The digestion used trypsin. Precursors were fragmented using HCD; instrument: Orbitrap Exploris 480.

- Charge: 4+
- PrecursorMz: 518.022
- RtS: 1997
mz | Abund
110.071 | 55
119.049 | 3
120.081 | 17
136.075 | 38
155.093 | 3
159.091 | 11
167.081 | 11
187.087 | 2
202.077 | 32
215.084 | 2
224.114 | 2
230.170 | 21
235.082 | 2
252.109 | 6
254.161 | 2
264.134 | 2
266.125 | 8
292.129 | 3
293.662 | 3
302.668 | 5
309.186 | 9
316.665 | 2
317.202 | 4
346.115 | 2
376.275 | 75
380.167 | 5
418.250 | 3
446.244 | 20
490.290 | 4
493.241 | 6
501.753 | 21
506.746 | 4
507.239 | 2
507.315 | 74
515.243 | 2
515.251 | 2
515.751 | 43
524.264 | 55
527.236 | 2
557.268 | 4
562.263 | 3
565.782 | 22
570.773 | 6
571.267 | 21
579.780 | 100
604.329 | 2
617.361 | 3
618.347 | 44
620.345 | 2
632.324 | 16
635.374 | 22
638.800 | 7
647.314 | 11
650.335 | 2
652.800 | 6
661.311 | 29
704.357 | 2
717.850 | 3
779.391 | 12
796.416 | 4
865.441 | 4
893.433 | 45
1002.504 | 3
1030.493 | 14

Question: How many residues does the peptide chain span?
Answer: 12 residues long.

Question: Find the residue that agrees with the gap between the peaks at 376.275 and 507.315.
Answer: A residue mass of 131.040, that of methionine (M), matches the observed gap of 131.040.

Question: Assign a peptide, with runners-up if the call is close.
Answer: [TMT6plex]-SEWFNHQYIQMK[TMT6plex]
Confidence in the match: high, 99%

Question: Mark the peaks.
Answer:
110.071  imm. H
120.081  imm. F
136.075  imm. Y
159.091  imm. W
224.114  int. NH-28
230.170  cleaved tag
252.109  int. NH
254.161  y(2)^2+
264.134  int. QY-28
266.125  int. HQ
292.129  int. QY
317.202  b(1)
376.275  y(1)
380.167  int. NHQ
418.250  a(2)
446.244  b(2)
490.290  y(2)-17
506.746  b(6)-18^2+
507.239  b(6)-17^2+
507.315  y(2)
515.751  b(6)^2+
527.236  int. FNHQ
570.773  b(7)-18^2+
571.267  b(7)-17^2+
579.780  b(7)^2+
604.329  a(3)
617.361  y(3)-18
618.347  y(3)-17
632.324  b(3)
635.374  y(3)
652.800  b(8)-17^2+
661.311  b(8)^2+
717.850  b(9)^2+
779.391  b(4)
865.441  a(5)
893.433  b(5)
1002.504  a(6)
1030.493  b(6)

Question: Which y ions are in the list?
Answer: y1, y2 and y3.